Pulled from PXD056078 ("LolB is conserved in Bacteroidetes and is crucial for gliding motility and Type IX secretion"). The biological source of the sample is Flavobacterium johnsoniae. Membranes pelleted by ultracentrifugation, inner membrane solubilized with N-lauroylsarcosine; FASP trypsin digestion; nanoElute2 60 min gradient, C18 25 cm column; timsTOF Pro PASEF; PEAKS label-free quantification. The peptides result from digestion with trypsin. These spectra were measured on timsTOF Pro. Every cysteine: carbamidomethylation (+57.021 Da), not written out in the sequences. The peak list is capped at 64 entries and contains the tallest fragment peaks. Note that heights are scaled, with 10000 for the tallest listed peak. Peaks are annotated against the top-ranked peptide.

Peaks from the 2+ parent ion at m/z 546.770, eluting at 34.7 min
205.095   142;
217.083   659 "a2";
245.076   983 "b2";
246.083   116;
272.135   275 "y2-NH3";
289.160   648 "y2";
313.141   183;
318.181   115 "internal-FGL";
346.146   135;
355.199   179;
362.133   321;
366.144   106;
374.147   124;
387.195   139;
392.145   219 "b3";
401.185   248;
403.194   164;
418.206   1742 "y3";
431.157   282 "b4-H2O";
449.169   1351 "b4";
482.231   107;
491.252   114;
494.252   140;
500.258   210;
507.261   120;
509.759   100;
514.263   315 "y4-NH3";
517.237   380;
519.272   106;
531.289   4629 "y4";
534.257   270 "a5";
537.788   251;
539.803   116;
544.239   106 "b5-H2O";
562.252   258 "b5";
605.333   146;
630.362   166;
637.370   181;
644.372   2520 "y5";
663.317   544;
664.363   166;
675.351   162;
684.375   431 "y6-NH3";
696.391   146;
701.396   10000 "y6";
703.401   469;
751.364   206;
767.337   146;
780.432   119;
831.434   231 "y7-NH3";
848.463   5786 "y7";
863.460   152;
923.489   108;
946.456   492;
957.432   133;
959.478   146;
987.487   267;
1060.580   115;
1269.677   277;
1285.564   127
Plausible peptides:
1. DEFGLIENR (firm, 99%)
Monoisotopic mass: 1091.5247 Da | Intensity explained: 80% | Order taken from the database: D1-E2, N8-R9